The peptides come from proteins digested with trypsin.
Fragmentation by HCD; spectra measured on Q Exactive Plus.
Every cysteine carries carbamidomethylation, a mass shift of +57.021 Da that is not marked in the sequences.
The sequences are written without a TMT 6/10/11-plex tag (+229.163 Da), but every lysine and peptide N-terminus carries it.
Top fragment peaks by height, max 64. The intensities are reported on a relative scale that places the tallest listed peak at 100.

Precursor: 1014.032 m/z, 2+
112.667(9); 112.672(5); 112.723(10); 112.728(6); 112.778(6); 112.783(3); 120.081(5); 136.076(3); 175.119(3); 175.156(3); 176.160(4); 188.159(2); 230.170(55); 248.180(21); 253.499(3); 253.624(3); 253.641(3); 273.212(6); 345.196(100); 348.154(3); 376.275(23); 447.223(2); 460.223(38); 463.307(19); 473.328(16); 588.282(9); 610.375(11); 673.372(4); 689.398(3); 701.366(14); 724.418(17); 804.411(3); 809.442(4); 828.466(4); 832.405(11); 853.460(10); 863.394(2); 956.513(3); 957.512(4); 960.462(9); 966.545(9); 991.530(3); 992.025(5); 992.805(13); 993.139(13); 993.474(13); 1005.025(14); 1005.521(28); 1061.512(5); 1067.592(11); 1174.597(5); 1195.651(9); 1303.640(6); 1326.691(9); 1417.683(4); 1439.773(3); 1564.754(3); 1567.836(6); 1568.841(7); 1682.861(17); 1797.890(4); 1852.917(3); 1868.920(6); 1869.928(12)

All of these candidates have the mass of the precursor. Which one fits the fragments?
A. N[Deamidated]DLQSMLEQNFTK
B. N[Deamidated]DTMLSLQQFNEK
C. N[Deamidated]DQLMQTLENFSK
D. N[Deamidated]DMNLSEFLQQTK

C
Matching the b and y ions to the spectrum gives 7 for A, 6 for B, 23 for C and 5 for D.

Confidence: very high
Fragment assignments: b1 345.196, tag ion 230.170, b2 460.223, prec-17^2 1005.521, y1 376.275, y2 463.307, y4 724.418, y12 1682.861, b4 701.366, prec-18^2 1005.025, y7 1067.592, b5 832.405, y3 610.375, y5 853.460, b3 588.282, b6 960.462, y6 966.545, y9 1326.691, y8 1195.651, y11 iso1 1568.841, y11 1567.836, b9 1303.640, b7 1061.512, F immonium 120.081, b8 1174.597, a4 673.372, b10 1417.683, b11 1564.754, y10 1439.773, a5 804.411